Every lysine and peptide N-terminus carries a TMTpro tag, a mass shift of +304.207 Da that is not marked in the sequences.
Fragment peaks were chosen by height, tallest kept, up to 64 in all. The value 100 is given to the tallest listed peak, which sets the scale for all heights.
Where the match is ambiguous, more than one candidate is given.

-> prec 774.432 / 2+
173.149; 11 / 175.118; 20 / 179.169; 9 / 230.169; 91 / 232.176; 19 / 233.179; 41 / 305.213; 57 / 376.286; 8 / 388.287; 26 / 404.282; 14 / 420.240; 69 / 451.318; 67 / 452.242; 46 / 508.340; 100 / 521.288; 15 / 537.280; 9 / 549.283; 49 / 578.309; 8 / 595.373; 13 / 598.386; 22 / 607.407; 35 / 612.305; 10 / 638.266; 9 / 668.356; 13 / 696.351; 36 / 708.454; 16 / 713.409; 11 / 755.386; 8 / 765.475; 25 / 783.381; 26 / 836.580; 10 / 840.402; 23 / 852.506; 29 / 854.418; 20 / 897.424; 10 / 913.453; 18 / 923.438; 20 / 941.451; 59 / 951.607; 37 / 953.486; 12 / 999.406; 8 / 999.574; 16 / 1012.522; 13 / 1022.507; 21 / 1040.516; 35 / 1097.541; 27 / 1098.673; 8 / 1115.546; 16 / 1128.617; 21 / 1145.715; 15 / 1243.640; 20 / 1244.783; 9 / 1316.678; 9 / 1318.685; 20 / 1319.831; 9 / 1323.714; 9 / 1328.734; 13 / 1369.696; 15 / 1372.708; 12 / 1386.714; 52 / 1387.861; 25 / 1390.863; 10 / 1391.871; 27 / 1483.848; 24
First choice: DEFSGTVGK (secure)
Molecular formula: C56[13C]14H112N12[15N]4O22; Explained intensity: 51%; Bonds covered: 8 of 8; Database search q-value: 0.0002; Protein: Stonin-2 (Ston2, Q8BZ60); Protein positions: 574-582; Neutral mass: 1546.849 Da
Ion assignments: 451.318 y1, 508.340 y2, 607.407 y3, 708.454 y4, 765.475 y5, 852.506 y6, 999.574 y7, 1128.617 y8, 420.240 b1, 549.283 b2, 696.351 b3, 783.381 b4, 840.402 b5, 941.451 b6, 1040.516 b7, 1097.541 b8, 923.438 b6-H2O, 1022.507 b7-H2O, 521.288 a2, 668.356 a3, 755.386 a4, 913.453 a6, 1012.522 a7, 305.213 cleaved tag

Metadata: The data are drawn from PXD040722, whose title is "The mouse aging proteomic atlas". The sample was taken from Mus musculus. The sample was digested using trypsin. What were the spectra measured on? Orbitrap Fusion Lumos.